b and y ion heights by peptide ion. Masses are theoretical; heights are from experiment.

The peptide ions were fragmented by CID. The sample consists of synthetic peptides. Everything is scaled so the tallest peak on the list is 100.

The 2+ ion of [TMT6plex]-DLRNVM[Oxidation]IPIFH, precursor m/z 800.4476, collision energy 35
303.145	15	y2
345.197	20	b1
458.281	2	b2
487.768	5	b6 2+
513.282	44	y4
544.310	7	b7 2+
571.811	5	y9 2+
592.837	7	b8 2+
614.382	5	b3
626.366	7	y5
628.353	17	y10 2+
649.379	41	b9 2+
722.913	100	b10 2+
728.425	10	b4
773.401	32	y6
827.494	7	b5
872.470	5	y7
974.529	7	b6
986.513	5	y8
1087.613	41	b7
1142.614	2	y9
1255.698	20	y10
1297.750	17	b9
1444.818	34	b10

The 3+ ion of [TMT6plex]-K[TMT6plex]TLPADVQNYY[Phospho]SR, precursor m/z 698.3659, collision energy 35
262.151	1	y2
294.218	6	b1 2+
344.742	26	b2 2+
401.284	75	b3 2+
449.810	3	b4 2+
485.328	9	b5 2+
505.181	7	y3
542.842	100	b6 2+
587.428	4	b1
592.376	24	b7 2+
646.769	15	y10 2+
656.405	17	b8 2+
668.244	10	y4
688.476	4	b2
713.427	13	b9 2+
782.287	18	y5
794.959	8	b10 2+
801.560	14	b3
910.345	3	y6
916.473	4	b11 2+
959.989	6	b12 2+
969.650	19	b5
1009.414	34	y7
1084.677	4	b6
1124.441	6	y8
1183.745	2	b7
1195.478	5	y9
1292.531	26	y10

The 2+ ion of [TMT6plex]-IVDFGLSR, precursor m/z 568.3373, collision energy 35
175.119	2	y1
343.254	8	b1
432.257	1	y4
442.323	5	b2
557.350	89	b3
579.325	100	y5
694.352	4	y6
704.418	2	b4
761.440	7	b5
793.420	12	y7
874.524	9	b6
961.556	6	b7

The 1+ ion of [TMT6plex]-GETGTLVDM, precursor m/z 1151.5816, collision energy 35
416.234	5	b2
517.282	4	b3
574.303	4	b4
675.351	17	b5
788.435	36	b6
887.504	43	b7
1002.531	100	b8

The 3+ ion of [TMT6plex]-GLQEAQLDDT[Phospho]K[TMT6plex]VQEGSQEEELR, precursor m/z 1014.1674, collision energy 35
288.203	4	y2
400.276	9	b2
402.198	7	y6 2+
417.246	10	y3
445.714	3	y7 2+
474.225	5	y8 2+
528.334	14	b3
538.746	2	y9 2+
546.288	16	y4
602.776	8	y10 2+
652.310	4	y11 2+
657.377	36	b4
675.331	9	y5
728.414	16	b5
803.389	10	y6
830.939	100	y12 2+
856.473	31	b6
869.445	31	b11 2+
890.421	14	y7
918.979	41	b12 2+
921.446	43	y13 2+
947.443	63	y8
969.557	67	b7
978.959	41	y14 2+
1036.473	12	y15 2+
1047.530	37	b14 2+
1076.040	8	b15 2+
1076.485	22	y9
1084.584	85	b8
1093.015	10	y16 2+
1119.556	5	b16 2+
1157.044	3	y17 2+
1183.586	15	b17 2+
1192.563	15	y18 2+
1199.611	74	b9
1204.544	29	y10
1248.107	6	b18 2+
1257.084	6	y19 2+
1303.612	25	y11
1312.628	18	b19 2+
1321.113	3	y20 2+
1377.150	18	b20 2+
1377.655	22	y21 2+
1380.625	4	b10
1433.692	19	b21 2+
1660.870	2	y12
1737.882	1	b11
1836.951	1	b12
1841.884	1	y13

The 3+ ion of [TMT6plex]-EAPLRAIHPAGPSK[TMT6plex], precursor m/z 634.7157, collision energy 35
280.684	7	y3 2+
344.713	4	y5 2+
359.213	21	b1
376.276	28	y1
393.240	30	y6 2+
398.748	14	b5 2+
430.250	16	b2
434.266	5	b6 2+
461.769	9	y7 2+
463.308	18	y2
490.808	14	b7 2+
518.311	5	y8 2+
527.303	7	b3
553.830	19	y9 2+
559.338	93	b8 2+
560.361	51	y3
607.864	44	b9 2+
617.382	93	y4
640.387	5	b4
643.383	35	b10 2+
671.893	39	b11 2+
688.419	39	y5
720.420	5	b12 2+
736.949	46	y12 2+
763.936	9	b13 2+
772.467	88	y13 2+
785.472	100	y6
796.488	16	b5
867.525	5	b6
922.531	5	y7
980.609	12	b7
1035.615	7	y8
1106.652	4	y9
1117.668	44	b8

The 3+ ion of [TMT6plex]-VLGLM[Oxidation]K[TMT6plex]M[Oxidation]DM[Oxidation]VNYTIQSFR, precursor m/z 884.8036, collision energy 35
689.896	100	b8 2+
812.947	40	b10 2+
869.969	20	b11 2+
1028.516	20	y8
1162.586	40	y17 2+
1274.620	60	y10

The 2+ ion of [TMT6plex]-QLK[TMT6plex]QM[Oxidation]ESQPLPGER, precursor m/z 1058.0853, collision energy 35
358.229	3	b1
361.183	3	y3
398.719	18	y7 2+
442.235	3	y8 2+
458.236	67	y4
471.313	16	b2
506.757	3	y9 2+
571.320	6	y5
644.304	1	y11 2+
660.373	6	b7 2+
668.373	60	y6
724.403	7	b8 2+
772.929	1	b9 2+
796.431	13	y7
828.571	42	b3
829.471	34	b10 2+
879.474	18	y13 2+
883.463	100	y8
906.508	18	b12 2+
956.629	37	b4
971.029	30	b13 2+
1012.506	31	y9
1103.665	3	b5
1159.541	6	y10
1232.707	48	b6
1287.600	15	y11
1319.739	18	b7
1447.798	52	b8
1644.858	10	y12
1657.935	58	b10
1754.988	3	b11
1757.942	13	y13
1941.052	22	b13

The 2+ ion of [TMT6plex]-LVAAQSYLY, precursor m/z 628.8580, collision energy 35
295.165	29	y2
442.323	6	b2
458.229	6	y3
513.360	6	b3
545.261	12	y4
584.397	12	b4
712.456	18	b5
799.488	18	b6
962.551	100	b7
1075.635	6	b8

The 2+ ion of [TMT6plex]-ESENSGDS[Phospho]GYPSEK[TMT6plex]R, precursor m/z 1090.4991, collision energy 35
359.213	3	b1
446.245	3	b2
532.377	16	y2
533.298	3	y7 2+
575.287	7	b3
661.419	4	y3
689.330	6	b4
776.362	6	b5
833.384	2	b6
845.504	49	y5
911.396	4	y14 2+
948.411	100	b7
1003.443	8	b14 2+
1008.568	11	y6
1065.589	29	y7
1232.587	52	y8
1335.494	23	b10
1404.636	5	y10
1491.668	2	y11
1605.711	3	y12
1648.621	3	b13